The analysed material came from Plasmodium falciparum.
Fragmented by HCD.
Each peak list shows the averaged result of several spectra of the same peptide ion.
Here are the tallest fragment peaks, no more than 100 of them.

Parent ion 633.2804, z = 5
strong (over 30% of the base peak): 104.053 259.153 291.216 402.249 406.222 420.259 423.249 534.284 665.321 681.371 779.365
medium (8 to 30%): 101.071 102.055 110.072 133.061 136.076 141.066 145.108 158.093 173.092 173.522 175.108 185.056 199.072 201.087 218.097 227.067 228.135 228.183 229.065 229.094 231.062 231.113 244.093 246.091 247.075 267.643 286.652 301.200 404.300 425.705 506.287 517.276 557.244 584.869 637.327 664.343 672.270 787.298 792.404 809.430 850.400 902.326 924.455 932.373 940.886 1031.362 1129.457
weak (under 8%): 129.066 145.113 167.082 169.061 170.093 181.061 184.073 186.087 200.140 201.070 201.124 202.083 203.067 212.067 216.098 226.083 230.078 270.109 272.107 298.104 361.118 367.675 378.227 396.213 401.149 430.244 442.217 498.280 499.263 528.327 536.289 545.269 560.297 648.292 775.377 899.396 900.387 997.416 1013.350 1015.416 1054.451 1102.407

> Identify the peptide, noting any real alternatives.
1) [iTRAQ4plex]-NFQMNAEDDDNNRGDINMDQFNEK[iTRAQ4plex], 99%

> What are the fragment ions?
[(101.07, "immonium Q"), (102.06, "immonium E"), (104.05, "immonium M"), (145.11, "intact tag"), (158.09, "int NA-CO"), (173.09, "int AE-CO"), (186.09, "int NA"), (200.14, "int IN-CO"), (201.09, "int AE"), (202.08, "int DN-CO"), (203.07, "int DD-CO"), (216.10, "int DQ-CO"), (218.10, "int MN-CO"), (228.14, "int IN"), (229.09, "int NN"), (230.08, "int DN"), (231.06, "int DD"), (244.09, "int DQ"), (246.09, "int MN"), (247.08, "int MD"), (259.15, "b1"), (291.22, "y1"), (361.12, "int NMD"), (378.23, "a2"), (396.21, "y5-H2O++"), (402.25, "y2-H2O"), (406.22, "b2"), (420.26, "y2"), (442.22, "int NNRG"), (506.29, "a3"), (517.28, "y3-NH3"), (534.28, "b3"), (637.33, "a4"), (648.29, "b4-NH3"), (664.34, "y4-NH3"), (665.32, "b4"), (681.37, "y4"), (779.37, "b5"), (792.40, "y5-NH3"), (809.43, "y5"), (850.40, "b6"), (924.46, "y6"), (932.37, "b15-NH3++"), (940.89, "b15++"), (1054.45, "b17++")]